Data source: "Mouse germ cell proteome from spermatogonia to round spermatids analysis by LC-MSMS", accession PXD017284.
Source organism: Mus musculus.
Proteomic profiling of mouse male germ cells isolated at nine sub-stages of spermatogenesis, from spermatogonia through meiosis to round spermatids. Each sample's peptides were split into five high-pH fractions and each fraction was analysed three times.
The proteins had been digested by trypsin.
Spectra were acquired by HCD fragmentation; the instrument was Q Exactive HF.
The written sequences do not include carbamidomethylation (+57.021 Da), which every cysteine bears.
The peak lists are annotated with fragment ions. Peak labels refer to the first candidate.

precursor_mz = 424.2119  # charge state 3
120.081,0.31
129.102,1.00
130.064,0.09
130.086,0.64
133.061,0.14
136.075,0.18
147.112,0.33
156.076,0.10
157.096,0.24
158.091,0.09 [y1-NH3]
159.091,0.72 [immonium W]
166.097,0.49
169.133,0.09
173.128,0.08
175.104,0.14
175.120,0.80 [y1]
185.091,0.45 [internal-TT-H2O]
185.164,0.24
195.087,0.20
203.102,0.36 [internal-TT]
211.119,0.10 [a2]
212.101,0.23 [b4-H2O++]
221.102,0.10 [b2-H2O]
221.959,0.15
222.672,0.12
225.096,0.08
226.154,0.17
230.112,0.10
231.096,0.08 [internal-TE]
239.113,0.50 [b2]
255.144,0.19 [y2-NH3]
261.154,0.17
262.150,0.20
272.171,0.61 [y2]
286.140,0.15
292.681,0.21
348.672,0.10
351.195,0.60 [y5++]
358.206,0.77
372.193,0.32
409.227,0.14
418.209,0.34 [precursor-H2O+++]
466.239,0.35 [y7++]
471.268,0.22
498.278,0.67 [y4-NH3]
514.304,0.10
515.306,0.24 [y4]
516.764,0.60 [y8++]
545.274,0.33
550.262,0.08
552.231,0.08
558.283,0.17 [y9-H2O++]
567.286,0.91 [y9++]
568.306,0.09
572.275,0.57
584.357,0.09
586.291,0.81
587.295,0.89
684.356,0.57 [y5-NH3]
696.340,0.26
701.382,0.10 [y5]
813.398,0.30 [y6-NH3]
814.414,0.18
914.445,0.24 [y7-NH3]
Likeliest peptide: HTTTEWSRPR (99%)
Modifications: none
Elemental formula: C54H83N19O17
Monoisotopic mass: 1269.6214 Da
Error: -5.9 ppm
Bond coverage: 7 of 9
Protein match: WD repeat and HMG-box DNA-binding protein 1 (Wdhd1, P59328)
Organism: Mus musculus
Specificity: one end was not made by the enzyme